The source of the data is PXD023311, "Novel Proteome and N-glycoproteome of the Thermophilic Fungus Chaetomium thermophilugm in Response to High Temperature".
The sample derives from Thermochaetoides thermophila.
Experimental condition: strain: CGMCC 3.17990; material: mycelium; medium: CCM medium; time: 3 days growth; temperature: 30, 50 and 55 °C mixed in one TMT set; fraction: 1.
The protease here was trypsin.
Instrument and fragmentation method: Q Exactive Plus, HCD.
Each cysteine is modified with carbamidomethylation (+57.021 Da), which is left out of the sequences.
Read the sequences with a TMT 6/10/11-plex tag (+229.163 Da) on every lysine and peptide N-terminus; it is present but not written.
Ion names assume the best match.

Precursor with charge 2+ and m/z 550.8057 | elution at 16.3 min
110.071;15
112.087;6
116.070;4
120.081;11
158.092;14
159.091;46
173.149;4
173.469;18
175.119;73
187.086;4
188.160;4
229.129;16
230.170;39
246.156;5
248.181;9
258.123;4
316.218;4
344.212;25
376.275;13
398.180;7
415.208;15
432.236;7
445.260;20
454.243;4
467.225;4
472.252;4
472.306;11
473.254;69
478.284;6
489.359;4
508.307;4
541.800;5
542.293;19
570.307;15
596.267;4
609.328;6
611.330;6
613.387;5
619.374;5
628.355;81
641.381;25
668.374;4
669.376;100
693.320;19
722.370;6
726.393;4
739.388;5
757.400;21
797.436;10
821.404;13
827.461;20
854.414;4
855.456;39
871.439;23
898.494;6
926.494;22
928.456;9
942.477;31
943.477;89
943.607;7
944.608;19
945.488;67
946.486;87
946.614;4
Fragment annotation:
175.119	y1+ +R
246.156	y2+ +A
432.236	y3+ +W
628.355	y5+ +PV
757.400	y6+ +E
344.212	b1+ +N
473.254	b2+ +E
570.307	b3+ +P
669.376	b4+ +V
855.456	b5+ +W
926.494	b6+ +A
158.092	y1-NH3+
229.129	y2-NH3+
415.208	y3-NH3+
611.330	y5-NH3+
739.388	y6-H2O+
316.218	a1+
445.260	a2+
641.381	a4+
827.461	a5+
898.494	a6+
541.800	precursor-H2O++
542.293	precursor-NH3++
258.123	internal WA
454.243	internal PVWA
112.087	imm. R-NH3
159.091	imm. W
230.170	cleaved tag
Proposed sequence: NEPVWAR [0.99]
Modifications: only the fixed ones; Molecular formula: C47[13C]4H78N13[15N]O13; Precursor error: -0.8 ppm; Matched intensity: 57%; Backbone bonds with an ion: 6 of 6; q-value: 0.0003; Species: Chaetomium thermophilum; Observed mass: 1099.597 Da; Order not fixed by the main ion series: none
Looks chimeric with: TFMPDHPEYER (3+, m/z 550.93): y3+ 467.225, b2+ 478.284, y4+ 596.267, b3+ 609.328, y5+ 693.320, b5+ 821.404